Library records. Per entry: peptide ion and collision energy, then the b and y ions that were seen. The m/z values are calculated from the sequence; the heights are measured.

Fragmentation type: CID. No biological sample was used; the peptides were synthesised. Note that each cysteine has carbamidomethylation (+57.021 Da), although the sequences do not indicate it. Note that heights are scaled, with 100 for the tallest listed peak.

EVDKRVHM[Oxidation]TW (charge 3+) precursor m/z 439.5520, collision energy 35
205.097 / 39 [y1+], 229.118 / 1 [b2+], 236.624 / 1 [b4++], 295.623 / 2 [y4++], 306.145 / 10 [y2+], 314.674 / 1 [b5++], 344.145 / 7 [b3+], 345.157 / 1 [y5++]
364.208 / 1 [b6++], 432.738 / 7 [b7++], 453.180 / 6 [y3+], 472.240 / 1 [b4+], 487.255 / 52 [y7++], 506.256 / 11 [b8++], 544.769 / 16 [y8++], 556.779 / 100 [b9++]
590.239 / 7 [y4+], 594.303 / 4 [y9++], 628.341 / 1 [b5+], 689.308 / 1 [y5+], 727.410 / 1 [b6+], 845.409 / 1 [y6+], 864.469 / 1 [b7+]

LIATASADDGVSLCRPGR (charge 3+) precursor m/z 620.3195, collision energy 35
175.119 / 1 [y1+], 227.175 / 7 [b2+], 298.213 / 3 [b3+], 329.193 / 1 [y3+], 379.708 / 1 [y6++], 399.260 / 2 [b4+], 423.224 / 1 [y7++], 470.297 / 3 [b5+]
485.294 / 1 [y4+], 501.269 / 3 [y9++], 557.329 / 1 [b6+], 558.783 / 2 [y10++], 616.296 / 1 [y11++], 628.366 / 1 [b7+], 645.325 / 1 [y5+], 651.815 / 5 [y12++]
695.331 / 18 [y13++], 730.849 / 10 [y14++], 743.393 / 1 [b8+], 758.409 / 1 [y6+], 781.373 / 17 [y15++], 814.409 / 1 [b16++], 816.892 / 100 [y16++], 842.920 / 1 [b17++]
845.441 / 1 [y7+], 858.420 / 1 [b9+], 873.434 / 2 [y17++], 915.442 / 1 [b10+], 1001.531 / 1 [y9+], 1014.510 / 1 [b11+], 1101.542 / 1 [b12+], 1214.626 / 1 [b13+]
1231.585 / 1 [y11+]

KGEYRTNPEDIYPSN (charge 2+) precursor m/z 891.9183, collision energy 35
315.166 / 2 [b3+], 317.146 / 42 [y3+], 425.214 / 1 [b7++], 473.741 / 2 [b8++], 478.230 / 1 [b4+], 480.209 / 24 [y4+], 538.262 / 1 [b9++], 593.293 / 5 [y5+]
595.775 / 12 [b10++], 634.331 / 4 [b5+], 652.318 / 15 [b11++], 653.307 / 2 [y11++], 708.320 / 2 [y6+], 733.849 / 74 [b12++], 735.378 / 4 [b6+], 782.376 / 12 [b13++]
799.360 / 1 [y13++], 825.892 / 27 [b14++], 827.871 / 3 [y14++], 837.362 / 1 [y7+], 849.421 / 22 [b7+], 934.415 / 9 [y8+], 946.474 / 2 [b8+], 1048.458 / 1 [y9+]
1075.517 / 14 [b9+], 1149.506 / 1 [y10+], 1190.544 / 79 [b10+], 1303.628 / 51 [b11+], 1305.607 / 3 [y11+], 1466.691 / 100 [b12+], 1468.670 / 8 [y12+], 1597.713 / 1 [y13+]
1650.776 / 1 [b14+], 1654.734 / 5 [y14+]

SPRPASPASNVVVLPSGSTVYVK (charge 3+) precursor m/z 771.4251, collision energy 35
246.181 / 1 [y2+], 255.145 / 1 [b5++], 341.193 / 5 [b3+], 347.188 / 1 [b7++], 377.211 / 1 [y7++], 409.245 / 6 [y3+], 426.222 / 3 [b9++], 438.246 / 2 [b4+]
469.253 / 10 [y9++], 483.244 / 2 [b10++], 508.313 / 3 [y4+], 509.283 / 2 [b5+], 532.778 / 11 [b11++], 575.329 / 3 [y11++], 582.312 / 19 [b12++], 596.315 / 4 [b6+]
609.361 / 5 [y5+], 624.864 / 4 [y12++], 631.846 / 32 [b13++], 674.398 / 7 [y13++], 688.388 / 94 [b14++], 693.368 / 7 [b7+], 731.419 / 6 [y14++], 736.915 / 11 [b15++]
753.414 / 100 [y7+], 764.405 / 5 [b8+], 780.431 / 3 [b16++], 810.454 / 3 [y16++], 840.446 / 5 [y8+], 851.437 / 2 [b9+], 852.457 / 1 [b18++], 902.981 / 5 [b19++]
937.499 / 58 [y9+], 965.480 / 6 [b10+], 986.541 / 1 [y20++], 1050.583 / 27 [y10+], 1064.548 / 31 [b11+], 1064.592 / 31 [y21++], 1083.581 / 9 [b22++], 1149.651 / 13 [y11+]
1163.617 / 3 [b12+], 1248.720 / 3 [y12+], 1262.685 / 2 [b13+], 1347.788 / 1 [y13+], 1375.769 / 1 [b14+]

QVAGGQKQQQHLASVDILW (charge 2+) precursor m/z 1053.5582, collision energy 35
299.171 / 1 [b3+], 318.181 / 2 [y2+], 356.193 / 1 [b4+], 413.214 / 3 [b5+], 431.265 / 1 [y3+], 463.246 / 1 [b9++], 527.275 / 1 [b10++], 527.290 / 1 [y9++]
541.273 / 2 [b6+], 546.292 / 3 [y4+], 591.319 / 1 [y10++], 595.805 / 2 [b11++], 645.361 / 2 [y5+], 652.347 / 5 [b12++], 655.349 / 1 [y11++], 669.368 / 3 [b7+]
687.865 / 4 [b13++], 719.378 / 2 [y12++], 731.381 / 3 [b14++], 732.393 / 9 [y6+], 780.916 / 13 [b15++], 783.425 / 3 [y13++], 797.426 / 3 [b8+], 803.430 / 11 [y7+]
838.429 / 50 [b16++], 847.455 / 3 [y14++], 894.971 / 56 [b17++], 904.476 / 15 [y16++], 916.514 / 6 [y8+], 925.485 / 10 [b9+], 939.995 / 12 [y17++], 951.513 / 100 [b18++]
989.529 / 4 [y18++], 1053.544 / 1 [b10+], 1053.573 / 1 [y9+], 1181.631 / 4 [y10+], 1190.603 / 5 [b11+], 1303.687 / 9 [b12+], 1309.690 / 4 [y11+], 1374.724 / 13 [b13+]
1437.749 / 3 [y12+], 1461.756 / 2 [b14+], 1560.824 / 2 [b15+], 1565.844 / 3 [y13+], 1675.851 / 3 [b16+], 1693.902 / 1 [y14+], 1750.923 / 1 [y15+], 1788.935 / 1 [b17+]
1807.945 / 1 [y16+], 1878.982 / 1 [y17+]